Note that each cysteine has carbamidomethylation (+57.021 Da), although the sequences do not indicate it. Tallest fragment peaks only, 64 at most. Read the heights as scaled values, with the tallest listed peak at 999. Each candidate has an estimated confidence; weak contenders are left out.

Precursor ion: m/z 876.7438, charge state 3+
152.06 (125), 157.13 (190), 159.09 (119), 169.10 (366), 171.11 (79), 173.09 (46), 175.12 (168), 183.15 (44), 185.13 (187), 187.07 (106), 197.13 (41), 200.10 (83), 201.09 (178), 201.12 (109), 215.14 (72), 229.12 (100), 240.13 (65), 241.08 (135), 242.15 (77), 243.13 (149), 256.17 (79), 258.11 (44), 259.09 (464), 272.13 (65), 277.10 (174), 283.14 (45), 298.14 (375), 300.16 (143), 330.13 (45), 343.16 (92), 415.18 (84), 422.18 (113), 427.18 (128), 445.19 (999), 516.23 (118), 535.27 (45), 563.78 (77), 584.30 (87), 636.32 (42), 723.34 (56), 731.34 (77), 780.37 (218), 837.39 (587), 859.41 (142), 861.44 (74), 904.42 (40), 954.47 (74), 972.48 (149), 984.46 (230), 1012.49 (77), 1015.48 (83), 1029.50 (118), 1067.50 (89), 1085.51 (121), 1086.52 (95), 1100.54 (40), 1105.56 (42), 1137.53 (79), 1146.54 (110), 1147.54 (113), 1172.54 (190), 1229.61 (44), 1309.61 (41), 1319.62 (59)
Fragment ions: 175.12 y1 +R; 422.18 y3 +SC; 535.27 y4 +L; 636.32 y5 +T; 780.37 y7 +GS; 837.39 y8 +G; 984.46 y9 +F; 1085.51 y10 +T; 1172.54 y11 +S; 1319.62 y12 +F; 185.13 b2 +AI; 256.17 b3 +A; 904.42 b9; 1146.54 b11 +IE; 1309.61 b12 +Y; 1067.50 y10-H2O; 157.13 a2; 300.16 int GIE; 1147.54 b11 M+1
Peptide call: AIAQSFDNGIEYFSTFGGSTLSCR
Match probability: 0.90
Mods: only the fixed ones
Elemental formula: C115H170N30O39S
Calculated monoisotopic mass: 2627.1962 Da
Share of listed intensity explained: 32%
Bond coverage: 14 of 23
Protein match: M23/M37 peptidase/aminotransferase, class III (SPO0791, Q5LVB1)
Species: Ruegeria pomeroyi
Measured neutral mass: 2627.210 Da

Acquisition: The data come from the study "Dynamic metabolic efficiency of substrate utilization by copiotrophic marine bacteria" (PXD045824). Species in the dataset: Alteromonas macleodii and Ruegeria pomeroyi DSS-3. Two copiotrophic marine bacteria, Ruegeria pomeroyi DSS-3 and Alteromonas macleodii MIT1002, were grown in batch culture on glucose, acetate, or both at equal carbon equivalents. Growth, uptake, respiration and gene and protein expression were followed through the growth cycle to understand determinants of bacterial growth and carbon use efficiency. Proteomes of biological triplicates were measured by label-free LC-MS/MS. Protein digestion was performed with trypsin. For these measurements the instrument was Orbitrap Fusion.